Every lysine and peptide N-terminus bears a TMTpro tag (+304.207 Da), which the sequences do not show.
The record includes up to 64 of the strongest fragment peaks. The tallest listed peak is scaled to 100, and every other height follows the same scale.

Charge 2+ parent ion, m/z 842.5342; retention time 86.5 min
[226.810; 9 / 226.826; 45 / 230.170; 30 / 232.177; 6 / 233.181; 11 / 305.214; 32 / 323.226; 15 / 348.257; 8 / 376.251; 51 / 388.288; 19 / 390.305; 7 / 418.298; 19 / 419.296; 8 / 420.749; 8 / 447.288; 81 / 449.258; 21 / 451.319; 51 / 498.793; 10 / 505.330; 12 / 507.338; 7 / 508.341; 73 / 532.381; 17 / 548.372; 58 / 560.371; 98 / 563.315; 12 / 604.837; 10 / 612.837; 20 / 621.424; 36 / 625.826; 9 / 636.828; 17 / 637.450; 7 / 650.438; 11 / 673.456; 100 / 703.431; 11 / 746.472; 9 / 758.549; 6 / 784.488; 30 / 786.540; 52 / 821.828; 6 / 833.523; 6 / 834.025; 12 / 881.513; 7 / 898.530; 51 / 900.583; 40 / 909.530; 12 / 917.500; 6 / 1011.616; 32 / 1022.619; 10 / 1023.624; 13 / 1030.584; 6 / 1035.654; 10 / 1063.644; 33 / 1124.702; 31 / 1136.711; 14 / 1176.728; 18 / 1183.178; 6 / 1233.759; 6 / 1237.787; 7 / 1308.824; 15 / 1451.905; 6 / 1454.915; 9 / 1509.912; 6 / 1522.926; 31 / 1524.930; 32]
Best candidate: AAILINYLGK (near certain, 99%)
Theoretical neutral mass: 1683.0580 Da
Precursor error: -2.5 ppm
Cleavages seen: 9 of 9
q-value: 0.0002
Marked peaks: 305.214 tag ion, 348.257 a(1), 376.251 b(1), 419.296 a(2), 447.288 b(2), 451.319 y(1), 508.341 y(2), 532.381 a(3), 560.371 b(3), 621.424 y(3), 673.456 b(4), 758.549 a(5), 784.488 y(4), 786.540 b(5), 833.523 precursor-H2O++, 834.025 precursor-NH3++, 898.530 y(5), 900.583 b(6), 1011.616 y(6), 1035.654 a(7), 1063.644 b(7), 1124.702 y(7), 1176.728 b(8), 1233.759 b(9), 1237.787 y(8), 1308.824 y(9)

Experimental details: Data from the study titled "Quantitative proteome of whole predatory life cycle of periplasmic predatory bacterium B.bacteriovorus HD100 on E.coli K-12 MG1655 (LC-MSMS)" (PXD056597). Source organism: Bdellovibrio bacteriovorus HD100. Sample details: strain: HD100 and K-12 MG1655; material: cell pellet; genotype: wild type; medium: Ca/HEPES buffer. Proteolytic enzyme: trypsin. Run on Orbitrap Fusion Lumos.